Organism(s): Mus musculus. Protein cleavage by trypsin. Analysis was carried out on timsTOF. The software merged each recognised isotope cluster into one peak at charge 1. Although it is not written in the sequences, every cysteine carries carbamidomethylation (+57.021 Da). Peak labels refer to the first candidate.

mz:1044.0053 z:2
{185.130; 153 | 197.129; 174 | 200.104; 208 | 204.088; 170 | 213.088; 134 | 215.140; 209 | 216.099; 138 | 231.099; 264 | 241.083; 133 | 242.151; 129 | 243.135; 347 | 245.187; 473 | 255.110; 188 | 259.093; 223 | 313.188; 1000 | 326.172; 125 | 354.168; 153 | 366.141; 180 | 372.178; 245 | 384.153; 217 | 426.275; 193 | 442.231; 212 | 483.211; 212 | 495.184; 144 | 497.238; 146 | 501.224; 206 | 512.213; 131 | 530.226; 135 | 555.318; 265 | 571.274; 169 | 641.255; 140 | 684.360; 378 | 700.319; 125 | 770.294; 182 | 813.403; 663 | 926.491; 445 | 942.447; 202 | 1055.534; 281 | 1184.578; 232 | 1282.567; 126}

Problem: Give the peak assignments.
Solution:
- 245.19: y2
- 185.13: b2
- 313.19: b3
- 426.28: b4
- 555.32: b5
- 684.36: b6
- 813.40: b7
- 926.49: b8
- 1055.53: b9
- 1184.58: b10
- 200.10: int. AQ
- 213.09: int. TE-H2O
- 215.14: int. LE-CO
- 216.10: int. NT
- 231.10: int. TE
- 241.08: int. EE-H2O
- 242.15: int. QL
- 243.14: int. LE
- 259.09: int. EE
- 354.17: int. LEE-H2O
- 372.18: int. LEE
- 442.23: int. AQLE
- 501.22: int. LEEE

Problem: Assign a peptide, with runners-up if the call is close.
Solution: IAQLEEELEEEQGNTELI (confident)

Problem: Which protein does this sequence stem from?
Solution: Myosin-9 (Myh9, Q8VDD5), residues 1731 to 1748.

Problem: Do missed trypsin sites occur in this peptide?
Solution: No missed sites.

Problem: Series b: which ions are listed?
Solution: b2, b3, b4, b5, b6, b7, b8, b9 and b10.